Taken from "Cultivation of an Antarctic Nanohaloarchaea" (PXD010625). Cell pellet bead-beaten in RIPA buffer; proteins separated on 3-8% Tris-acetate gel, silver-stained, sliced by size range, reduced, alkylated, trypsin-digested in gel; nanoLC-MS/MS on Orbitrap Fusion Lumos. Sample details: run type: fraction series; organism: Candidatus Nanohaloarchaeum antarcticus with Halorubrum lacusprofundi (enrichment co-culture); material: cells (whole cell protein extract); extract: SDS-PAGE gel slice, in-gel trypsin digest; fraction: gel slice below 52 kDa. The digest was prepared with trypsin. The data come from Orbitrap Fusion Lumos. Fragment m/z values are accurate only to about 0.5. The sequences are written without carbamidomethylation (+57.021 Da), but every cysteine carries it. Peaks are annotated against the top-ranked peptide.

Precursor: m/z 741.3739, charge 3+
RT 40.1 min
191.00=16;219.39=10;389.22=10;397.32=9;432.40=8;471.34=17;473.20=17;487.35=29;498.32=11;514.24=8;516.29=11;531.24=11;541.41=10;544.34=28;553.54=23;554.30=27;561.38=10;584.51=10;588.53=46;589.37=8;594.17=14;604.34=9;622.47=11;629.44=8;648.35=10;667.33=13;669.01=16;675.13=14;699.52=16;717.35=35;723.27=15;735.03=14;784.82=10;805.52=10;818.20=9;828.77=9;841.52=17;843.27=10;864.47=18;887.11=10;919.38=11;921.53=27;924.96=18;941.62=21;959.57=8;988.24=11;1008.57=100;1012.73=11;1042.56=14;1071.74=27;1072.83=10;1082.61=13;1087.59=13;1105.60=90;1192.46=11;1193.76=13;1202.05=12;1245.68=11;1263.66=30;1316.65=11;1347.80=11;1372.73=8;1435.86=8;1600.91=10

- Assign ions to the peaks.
  y4 = 487.35, b5-17 or y10-18^2 = 544.34, y10^2 = 553.54, b5 = 561.38, y5 = 588.53, y5 13C = 589.37, y6 = 717.35, b16^2 = 818.20, b8-17 = 841.52, y7 = 864.47, y8 = 921.53, b9-18 = 941.62, b9 = 959.57, y9 = 1008.57, y10-18 = 1087.59, y10 = 1105.60, y12-18 = 1245.68, y12 = 1263.66, y14 = 1435.86

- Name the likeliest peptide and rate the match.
  AFLNDLLATASPSGFETPSQR (99%)